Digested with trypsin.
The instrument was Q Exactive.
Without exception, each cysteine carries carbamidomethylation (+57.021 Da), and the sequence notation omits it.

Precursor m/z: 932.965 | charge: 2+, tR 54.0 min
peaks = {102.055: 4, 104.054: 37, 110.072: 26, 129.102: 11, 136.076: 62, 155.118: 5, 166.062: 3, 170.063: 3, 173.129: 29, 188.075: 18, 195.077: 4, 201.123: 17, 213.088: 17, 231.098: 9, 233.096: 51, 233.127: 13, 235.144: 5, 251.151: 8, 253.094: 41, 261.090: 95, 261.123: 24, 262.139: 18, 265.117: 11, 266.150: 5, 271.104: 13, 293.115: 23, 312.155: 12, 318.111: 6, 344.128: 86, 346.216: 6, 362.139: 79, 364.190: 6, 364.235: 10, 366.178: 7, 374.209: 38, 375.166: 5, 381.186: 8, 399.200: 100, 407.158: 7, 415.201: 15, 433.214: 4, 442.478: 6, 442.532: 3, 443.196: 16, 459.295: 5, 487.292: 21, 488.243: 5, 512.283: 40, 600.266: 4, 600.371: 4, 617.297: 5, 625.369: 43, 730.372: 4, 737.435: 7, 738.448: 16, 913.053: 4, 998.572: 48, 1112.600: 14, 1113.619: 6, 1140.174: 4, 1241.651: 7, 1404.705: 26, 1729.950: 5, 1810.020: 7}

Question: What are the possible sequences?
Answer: METVYENPYILIHDK, probability 99%

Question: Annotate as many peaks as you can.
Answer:
262.139  y2
399.200  y3
512.283  y4
625.369  y5
738.448  y6
998.572  y8
1112.600  y9
1241.651  y10
1404.705  y11
261.090  b2
362.139  b3
129.102  y1-H2O
381.186  y3-H2O
344.128  b3-H2O
443.196  b4-H2O
233.096  a2
173.129  int TV-CO
201.123  int TV
213.088  int ET-H2O
231.098  int ET
233.127  int PY-CO
251.151  int IH
253.094  int HD
261.123  int PY
265.117  int YE-CO
293.115  int YE
364.235  int LIH
366.178  int IHD
374.209  int PYI
375.166  int NPY
407.158  int YEN
487.292  int PYIL
600.371  int PYILI
737.435  int PYILIH
102.055  immonium E
104.054  immonium M
110.072  immonium H
136.076  immonium Y

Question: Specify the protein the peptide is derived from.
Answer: Chaperonin GroEL (groL, A0A0B7GQ81, Treponema phagedenis), residues 210 to 224.

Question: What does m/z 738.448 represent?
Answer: m/z 738.448 is identified as y6, representing the last 6 residues (ILIHDK), charge 1+.

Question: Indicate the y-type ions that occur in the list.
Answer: y2, y3, y4, y5, y6, y8, y9, y10 and y11.

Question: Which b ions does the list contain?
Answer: b2 and b3.